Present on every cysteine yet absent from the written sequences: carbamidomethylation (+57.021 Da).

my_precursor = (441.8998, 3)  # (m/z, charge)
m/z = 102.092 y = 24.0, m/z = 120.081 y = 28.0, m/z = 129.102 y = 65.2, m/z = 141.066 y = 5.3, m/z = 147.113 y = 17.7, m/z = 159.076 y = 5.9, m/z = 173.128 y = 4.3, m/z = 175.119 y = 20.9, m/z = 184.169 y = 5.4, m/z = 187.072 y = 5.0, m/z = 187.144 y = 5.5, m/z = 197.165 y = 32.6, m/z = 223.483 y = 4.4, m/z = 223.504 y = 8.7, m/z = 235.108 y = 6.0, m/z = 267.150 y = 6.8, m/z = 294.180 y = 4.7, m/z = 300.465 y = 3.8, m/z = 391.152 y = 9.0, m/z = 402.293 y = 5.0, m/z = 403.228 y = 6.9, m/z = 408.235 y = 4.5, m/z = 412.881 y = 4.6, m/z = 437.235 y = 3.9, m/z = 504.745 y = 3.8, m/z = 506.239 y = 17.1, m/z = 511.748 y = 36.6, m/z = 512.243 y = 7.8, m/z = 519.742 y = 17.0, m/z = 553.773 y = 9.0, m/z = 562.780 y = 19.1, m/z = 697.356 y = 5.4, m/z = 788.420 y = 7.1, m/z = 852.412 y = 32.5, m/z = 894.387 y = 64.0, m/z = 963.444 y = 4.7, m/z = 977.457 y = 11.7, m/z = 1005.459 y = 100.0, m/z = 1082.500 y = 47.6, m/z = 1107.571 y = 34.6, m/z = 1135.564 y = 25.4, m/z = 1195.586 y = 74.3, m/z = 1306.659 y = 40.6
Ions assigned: none made
Assignment: unidentified
Precursor neutral mass: 1322.678 Da

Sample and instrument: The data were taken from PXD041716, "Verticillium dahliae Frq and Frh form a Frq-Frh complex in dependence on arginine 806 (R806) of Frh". The sample is from Verticillium dahliae JR2. Experimental condition: strain: JR2; material: mycelium; medium: simulated xylem medium; time: 2 days; extract: GFP pull-down eluate. For digestion, trypsin was used. MS/MS acquired on Q Exactive HF. Fragment peaks have been charge-reduced to 1+ wherever their charge could be determined.